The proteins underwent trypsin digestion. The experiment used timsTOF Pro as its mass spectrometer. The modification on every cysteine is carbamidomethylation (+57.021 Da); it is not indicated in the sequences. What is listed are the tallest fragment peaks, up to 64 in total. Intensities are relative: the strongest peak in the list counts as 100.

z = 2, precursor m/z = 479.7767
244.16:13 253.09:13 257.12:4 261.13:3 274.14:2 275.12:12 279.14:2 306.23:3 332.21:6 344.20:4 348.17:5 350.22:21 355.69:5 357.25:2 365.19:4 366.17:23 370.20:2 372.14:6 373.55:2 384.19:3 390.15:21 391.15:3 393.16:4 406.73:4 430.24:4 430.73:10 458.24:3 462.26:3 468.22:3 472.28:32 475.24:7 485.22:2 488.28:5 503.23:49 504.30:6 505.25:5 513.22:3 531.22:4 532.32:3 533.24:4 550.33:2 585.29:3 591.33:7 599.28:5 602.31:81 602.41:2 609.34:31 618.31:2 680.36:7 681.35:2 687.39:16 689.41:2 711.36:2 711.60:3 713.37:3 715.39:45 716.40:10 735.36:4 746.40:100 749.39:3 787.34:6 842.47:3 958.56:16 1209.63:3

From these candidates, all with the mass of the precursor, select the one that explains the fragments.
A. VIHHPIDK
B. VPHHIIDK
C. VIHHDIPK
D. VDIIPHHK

Option C.

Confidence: high, 99%
Marked peaks: [(244.16, "y2"), (357.25, "y3"), (472.28, "y4"), (609.34, "y5"), (746.40, "y6"), (430.24, "y7++"), (350.22, "b3"), (602.31, "b5"), (715.39, "b6"), (406.73, "b7++"), (591.33, "y5-H2O"), (365.19, "y6-NH3++"), (332.21, "b3-H2O"), (687.39, "a6"), (253.09, "internal-HD"), (275.12, "internal-HH"), (390.15, "internal-HHD"), (503.23, "internal-IHHD")]